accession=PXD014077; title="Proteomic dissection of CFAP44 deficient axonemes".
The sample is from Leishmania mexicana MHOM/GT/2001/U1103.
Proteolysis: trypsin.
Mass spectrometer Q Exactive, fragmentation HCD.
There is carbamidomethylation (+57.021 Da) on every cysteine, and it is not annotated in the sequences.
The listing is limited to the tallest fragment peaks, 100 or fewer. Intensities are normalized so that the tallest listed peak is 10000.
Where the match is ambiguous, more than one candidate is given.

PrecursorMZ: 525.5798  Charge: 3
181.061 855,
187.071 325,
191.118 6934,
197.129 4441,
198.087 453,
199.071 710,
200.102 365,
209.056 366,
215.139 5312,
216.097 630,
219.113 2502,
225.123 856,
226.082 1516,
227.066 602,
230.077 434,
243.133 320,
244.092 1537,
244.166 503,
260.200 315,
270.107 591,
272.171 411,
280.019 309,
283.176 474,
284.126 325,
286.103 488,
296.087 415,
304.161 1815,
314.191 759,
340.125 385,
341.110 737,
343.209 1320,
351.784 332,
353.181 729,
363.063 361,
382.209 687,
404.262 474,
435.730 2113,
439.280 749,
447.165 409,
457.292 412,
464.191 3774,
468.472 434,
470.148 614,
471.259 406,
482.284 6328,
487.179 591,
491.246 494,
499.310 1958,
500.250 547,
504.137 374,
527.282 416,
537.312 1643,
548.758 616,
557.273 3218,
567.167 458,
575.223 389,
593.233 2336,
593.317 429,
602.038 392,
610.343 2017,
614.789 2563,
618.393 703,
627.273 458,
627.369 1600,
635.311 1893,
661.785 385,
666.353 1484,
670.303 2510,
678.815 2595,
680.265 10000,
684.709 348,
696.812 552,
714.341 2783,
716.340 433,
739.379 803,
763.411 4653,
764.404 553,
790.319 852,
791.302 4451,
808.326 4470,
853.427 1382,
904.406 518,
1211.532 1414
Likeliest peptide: FAQDNENEQPARR
Match probability: 0.99
Also possible: none
Error: -3.7 ppm; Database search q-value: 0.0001; Neutral mass: 1573.718 Da; Order taken from the database: N7-E8, P10-R13
What each peak is:
  191.118 a2+
  219.113 b2+
  314.191 y5++
  435.730 y7++
  482.284 y4-NH3+
  487.179 int(QDNE)
  491.246 y8-H2O++
  499.310 y4+
  500.250 y8++
  548.758 y9-NH3++
  557.273 y9++
  610.343 y5-NH3+
  614.789 y10++
  627.369 y5+
  670.303 y11-NH3++
  678.815 y11++
  714.341 y12++
  739.379 y6-NH3+
  853.427 y7-NH3+
  1211.532 y10-NH3+